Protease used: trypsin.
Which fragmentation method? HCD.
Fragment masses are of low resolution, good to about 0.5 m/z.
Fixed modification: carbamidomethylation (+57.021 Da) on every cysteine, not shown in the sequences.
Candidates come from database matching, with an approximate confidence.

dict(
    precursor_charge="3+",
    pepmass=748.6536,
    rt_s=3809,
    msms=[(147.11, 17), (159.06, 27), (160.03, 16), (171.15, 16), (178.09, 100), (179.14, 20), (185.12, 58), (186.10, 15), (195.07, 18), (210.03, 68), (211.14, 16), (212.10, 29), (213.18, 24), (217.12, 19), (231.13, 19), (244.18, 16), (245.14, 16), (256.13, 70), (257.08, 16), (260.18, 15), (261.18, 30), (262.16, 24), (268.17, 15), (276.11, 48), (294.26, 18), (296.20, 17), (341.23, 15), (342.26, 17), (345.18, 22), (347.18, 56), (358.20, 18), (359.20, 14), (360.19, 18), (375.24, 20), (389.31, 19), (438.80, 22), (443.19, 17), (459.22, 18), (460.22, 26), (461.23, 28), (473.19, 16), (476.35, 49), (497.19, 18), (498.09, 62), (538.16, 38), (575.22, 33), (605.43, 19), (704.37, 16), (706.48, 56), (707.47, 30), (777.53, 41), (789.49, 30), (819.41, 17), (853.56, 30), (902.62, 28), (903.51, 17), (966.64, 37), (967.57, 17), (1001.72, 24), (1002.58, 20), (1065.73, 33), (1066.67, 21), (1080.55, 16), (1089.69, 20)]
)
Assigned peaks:
| m/z | ion |
|---|---|
| 147.11 | y1 +K |
| 261.18 | y2 +N |
| 375.24 | y3 +N |
| 476.35 | y4 +T |
| 605.43 | y5 +E |
| 706.48 | y6 +T |
| 853.56 | y7 +M(ox) |
| 966.64 | y8 +I |
| 276.11 | b2 +DC |
| 347.18 | b3 +A |
| 460.22 | b4 +L |
| 575.22 | b5 +D |
| 704.37 | b6 +E |
| 819.41 | b7 +D |
| 1080.55 | b9 +TC |
| 244.18 | y2-17 |
| 358.20 | y3-17 |
| 459.22 | y4-17 |
| 707.47 | y6 iso1 |
| 967.57 | y8 iso1 |
Hits:
- DCALDEDTCVVIM(ox)TETNNK (99%)
PTMs: oxidation on M13
Calculated mass: 2242.9392 Da
Bond coverage: 15 of 18
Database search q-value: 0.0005
Precursor neutral mass: 2242.939 Da
Stretches of unproven order: D1-C2, T8-C9